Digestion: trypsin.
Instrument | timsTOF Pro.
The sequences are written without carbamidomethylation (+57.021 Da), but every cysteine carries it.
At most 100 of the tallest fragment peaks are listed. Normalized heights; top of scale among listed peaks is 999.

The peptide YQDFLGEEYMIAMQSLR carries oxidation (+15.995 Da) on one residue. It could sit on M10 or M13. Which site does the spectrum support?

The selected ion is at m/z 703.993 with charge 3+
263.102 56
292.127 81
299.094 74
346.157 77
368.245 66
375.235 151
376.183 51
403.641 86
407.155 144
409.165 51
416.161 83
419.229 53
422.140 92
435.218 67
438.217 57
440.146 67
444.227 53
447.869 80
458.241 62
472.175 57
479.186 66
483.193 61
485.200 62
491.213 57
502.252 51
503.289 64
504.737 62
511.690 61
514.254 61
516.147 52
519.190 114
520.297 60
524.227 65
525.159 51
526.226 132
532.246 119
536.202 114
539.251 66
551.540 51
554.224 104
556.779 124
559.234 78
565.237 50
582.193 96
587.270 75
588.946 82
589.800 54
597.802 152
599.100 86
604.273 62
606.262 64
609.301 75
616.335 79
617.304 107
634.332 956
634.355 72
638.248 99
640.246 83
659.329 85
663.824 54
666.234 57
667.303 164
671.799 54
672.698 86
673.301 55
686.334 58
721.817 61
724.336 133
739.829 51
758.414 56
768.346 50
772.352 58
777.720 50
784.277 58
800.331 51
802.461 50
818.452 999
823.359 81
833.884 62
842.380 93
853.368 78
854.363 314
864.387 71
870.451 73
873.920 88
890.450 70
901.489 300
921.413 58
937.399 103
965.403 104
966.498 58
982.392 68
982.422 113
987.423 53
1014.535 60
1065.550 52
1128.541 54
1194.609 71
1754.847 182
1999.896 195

For y5 at 634.332 and y7 at 818.452, M10 gives a match and placement on M13 gives none. The modification is on M10: YQDFLGEEYM[Oxidation]IAMQSLR.

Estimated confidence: 99%
Labelled peaks: 375.235 [y3], 503.289 [y4], 634.332 [y5], 818.452 [y7], 1128.541 [y9], 292.127 [b2], 407.155 [b3], 554.224 [b4], 667.303 [b5], 724.336 [b6], 853.368 [b7], 982.422 [b8], 616.335 [y5-H2O], 617.304 [y5-NH3], 901.489 [y8-CH4SO], 965.403 [b8-NH3], 526.226 [a4], 376.183 [internal DFL], 422.140 [internal EYM[Oxidation]-H2O], 440.146 [internal EYM[Oxidation]], 444.227 [internal IAMQ]